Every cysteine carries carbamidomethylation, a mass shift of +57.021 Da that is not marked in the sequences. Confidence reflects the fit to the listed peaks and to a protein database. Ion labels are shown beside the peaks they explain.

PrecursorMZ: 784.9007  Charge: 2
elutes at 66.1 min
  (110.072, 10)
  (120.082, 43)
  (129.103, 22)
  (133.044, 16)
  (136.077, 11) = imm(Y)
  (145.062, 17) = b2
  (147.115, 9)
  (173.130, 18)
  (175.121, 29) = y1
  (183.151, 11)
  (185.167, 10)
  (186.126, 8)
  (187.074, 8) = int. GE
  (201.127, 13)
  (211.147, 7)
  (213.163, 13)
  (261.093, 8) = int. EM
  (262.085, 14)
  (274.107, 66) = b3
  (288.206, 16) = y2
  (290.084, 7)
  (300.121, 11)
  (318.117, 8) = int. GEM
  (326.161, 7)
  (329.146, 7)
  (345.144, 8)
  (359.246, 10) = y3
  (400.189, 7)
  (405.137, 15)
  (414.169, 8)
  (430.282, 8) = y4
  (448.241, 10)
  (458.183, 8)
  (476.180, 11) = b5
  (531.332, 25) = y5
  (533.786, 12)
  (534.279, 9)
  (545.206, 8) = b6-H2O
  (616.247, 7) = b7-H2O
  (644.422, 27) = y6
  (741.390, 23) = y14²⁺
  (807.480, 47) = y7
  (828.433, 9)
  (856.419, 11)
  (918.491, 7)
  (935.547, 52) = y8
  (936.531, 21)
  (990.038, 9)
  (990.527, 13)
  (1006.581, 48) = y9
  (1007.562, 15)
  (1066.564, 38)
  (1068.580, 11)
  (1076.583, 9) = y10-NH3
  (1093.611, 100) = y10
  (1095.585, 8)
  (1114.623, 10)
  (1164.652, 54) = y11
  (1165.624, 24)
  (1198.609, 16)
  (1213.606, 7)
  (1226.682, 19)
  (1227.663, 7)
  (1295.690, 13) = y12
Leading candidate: SGEMASAQYITAALR (prob. 0.99)
Mass error: +13.0 ppm | Share of listed intensity explained: 53% | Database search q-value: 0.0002 | Protein: Ubiquitin carboxyl-terminal hydrolase 14 (USP14, P54578) | Position in protein: 143-157 | Residues the ladder does not order: none

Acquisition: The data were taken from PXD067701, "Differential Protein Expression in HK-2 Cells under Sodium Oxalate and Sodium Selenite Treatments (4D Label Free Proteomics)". Species of origin: Homo sapiens. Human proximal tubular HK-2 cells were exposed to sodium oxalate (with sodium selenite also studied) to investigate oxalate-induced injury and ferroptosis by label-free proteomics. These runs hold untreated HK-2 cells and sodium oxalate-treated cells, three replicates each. Conditions of this sample: strain: HK-2; material: cells. The enzyme used for digestion was trypsin. Instrument = Q Exactive; fragmentation = HCD.